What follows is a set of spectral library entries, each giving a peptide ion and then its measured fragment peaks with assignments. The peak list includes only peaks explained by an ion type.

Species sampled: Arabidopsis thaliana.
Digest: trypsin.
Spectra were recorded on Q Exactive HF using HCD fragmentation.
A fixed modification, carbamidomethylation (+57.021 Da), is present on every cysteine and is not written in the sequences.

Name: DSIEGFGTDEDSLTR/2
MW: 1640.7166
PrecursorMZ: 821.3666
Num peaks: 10
120.081 65 F immonium
175.119 37 y1
203.067 25 b2
298.140 37 b3-H2O
476.286 65 y4
720.359 26 y6
993.452 100 y9
1140.512 27 y10
1197.543 86 y11
1326.587 29 y12
Confidence: 0.99

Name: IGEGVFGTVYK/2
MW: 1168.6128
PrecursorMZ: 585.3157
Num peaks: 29
120.081 100 F immonium
129.102 100 y1-H2O
130.086 24 y1-NH3
136.076 43 Y immonium
143.118 25 a2
147.113 51 y1
159.077 9 internal-GT
171.113 74 b2
187.071 37 internal-GE
201.124 8 internal-TV
240.134 31 internal-GTV-H2O
244.093 42 internal-GEG
258.145 9 internal-GTV
288.135 27 internal-FGT-H2O
292.166 9 y2-H2O
306.147 19 internal-FGT
310.176 69 y2
343.162 19 internal-GEGV
357.177 7 b4
409.245 23 y3
510.295 8 y4
549.303 8 y5-H2O
567.314 54 y5
696.369 6 y6-H2O
714.382 74 y6
813.444 7 y7
870.472 36 y8
999.514 8 y9
1056.535 46 y10
Confidence: 0.99